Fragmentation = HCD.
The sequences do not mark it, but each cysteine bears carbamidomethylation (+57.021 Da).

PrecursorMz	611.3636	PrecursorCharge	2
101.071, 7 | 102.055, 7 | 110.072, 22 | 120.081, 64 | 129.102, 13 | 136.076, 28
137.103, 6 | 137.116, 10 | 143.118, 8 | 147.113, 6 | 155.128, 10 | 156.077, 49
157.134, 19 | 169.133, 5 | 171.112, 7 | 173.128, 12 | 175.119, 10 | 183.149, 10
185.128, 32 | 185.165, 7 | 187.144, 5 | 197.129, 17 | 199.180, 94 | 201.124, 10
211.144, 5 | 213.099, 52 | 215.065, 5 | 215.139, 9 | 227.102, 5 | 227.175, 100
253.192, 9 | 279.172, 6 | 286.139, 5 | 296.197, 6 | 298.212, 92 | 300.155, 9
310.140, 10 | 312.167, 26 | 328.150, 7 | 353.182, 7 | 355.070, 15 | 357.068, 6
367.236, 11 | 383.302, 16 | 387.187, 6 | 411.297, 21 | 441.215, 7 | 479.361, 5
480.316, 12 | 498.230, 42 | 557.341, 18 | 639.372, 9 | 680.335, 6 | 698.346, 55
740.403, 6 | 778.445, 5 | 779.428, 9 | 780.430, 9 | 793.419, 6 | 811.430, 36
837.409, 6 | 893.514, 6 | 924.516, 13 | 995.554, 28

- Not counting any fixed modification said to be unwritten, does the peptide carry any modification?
  No, nothing to report.

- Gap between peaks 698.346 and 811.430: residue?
  The interval measures 113.084 and matches leucine or isoleucine (L/I), residue mass 113.084.

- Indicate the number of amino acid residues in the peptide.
  The peptide is 12 residues long.

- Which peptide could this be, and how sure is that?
  LLALLSLGEVGH (prob. 99%)

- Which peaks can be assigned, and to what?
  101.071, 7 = n/a | 102.055, 7 = imm E | 110.072, 22 = imm H | 120.081, 64 = n/a | 129.102, 13 = n/a | 136.076, 28 = n/a
137.103, 6 = n/a | 137.116, 10 = n/a | 143.118, 8 = int(LG-CO) | 147.113, 6 = n/a | 155.128, 10 = n/a | 156.077, 49 = y1
157.134, 19 = int(LA-CO) | 169.133, 5 = n/a | 171.112, 7 = int(LG) | 173.128, 12 = int(LS-CO) | 175.119, 10 = n/a | 183.149, 10 = n/a
185.128, 32 = int(LA) | 185.165, 7 = n/a | 187.144, 5 = n/a | 197.129, 17 = n/a | 199.180, 94 = a2 | 201.124, 10 = int(LS)
211.144, 5 = n/a | 213.099, 52 = y2 | 215.065, 5 = n/a | 215.139, 9 = n/a | 227.102, 5 = n/a | 227.175, 100 = b2
253.192, 9 = n/a | 279.172, 6 = n/a | 286.139, 5 = int(GEV) | 296.197, 6 = n/a | 298.212, 92 = b3 | 300.155, 9 = int(LGE)
310.140, 10 = n/a | 312.167, 26 = y3 | 328.150, 7 = n/a | 353.182, 7 = n/a | 355.070, 15 = n/a | 357.068, 6 = n/a
367.236, 11 = n/a | 383.302, 16 = a4 | 387.187, 6 = int(SLGE) | 411.297, 21 = b4 | 441.215, 7 = n/a | 479.361, 5 = n/a
480.316, 12 = n/a | 498.230, 42 = y5 | 557.341, 18 = n/a | 639.372, 9 = n/a | 680.335, 6 = y7-H2O | 698.346, 55 = y7
740.403, 6 = n/a | 778.445, 5 = n/a | 779.428, 9 = n/a | 780.430, 9 = n/a | 793.419, 6 = y8-H2O | 811.430, 36 = y8
837.409, 6 = n/a | 893.514, 6 = n/a | 924.516, 13 = y9 | 995.554, 28 = y10

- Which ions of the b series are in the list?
  b2, b3 and b4.